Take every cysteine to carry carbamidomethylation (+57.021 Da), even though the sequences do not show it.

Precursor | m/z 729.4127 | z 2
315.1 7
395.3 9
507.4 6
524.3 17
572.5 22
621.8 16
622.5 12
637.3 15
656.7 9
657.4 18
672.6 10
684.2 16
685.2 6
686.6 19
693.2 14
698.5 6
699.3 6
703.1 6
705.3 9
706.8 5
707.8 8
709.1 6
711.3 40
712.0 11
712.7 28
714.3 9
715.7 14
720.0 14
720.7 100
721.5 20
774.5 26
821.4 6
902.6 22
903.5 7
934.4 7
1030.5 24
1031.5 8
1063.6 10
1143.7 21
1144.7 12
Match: NTVLQQHLETLR[Label:13C(6)] (0.99)
Formula: C56[13C]6H106N20O20 | Precursor error: +1.0 ppm | Source protein: High mobility group protein 20A (Hmg20a, Q9DC33) | Location: 277-288 | Species: Mus musculus | Residues the ladder does not order: T10-R12
Interpreted peaks:
315.1: b3
395.3: y3
524.3: y4
572.5: y9²⁺
621.8: y10²⁺
637.3: y5
672.6: y11²⁺
720.7: prec-H2O²⁺
774.5: y6
821.4: b7
902.6: y7
903.5: y7 13C
934.4: b8
1030.5: y8
1031.5: y8 13C
1063.6: b9
1143.7: y9
1144.7: y9 13C

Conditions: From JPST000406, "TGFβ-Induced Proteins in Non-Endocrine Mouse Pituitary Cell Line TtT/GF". Source species: Mus musculus. Sample details: strain: TtT/GF; material: cultured cells; silac mix: vehicle (light) and SB431542 TGFβ receptor I inhibitor (heavy); fraction: fraction 13. Digested with trypsin. Mass spectrometer: LTQ Orbitrap. Expect fragment mass errors of up to 0.5 m/z.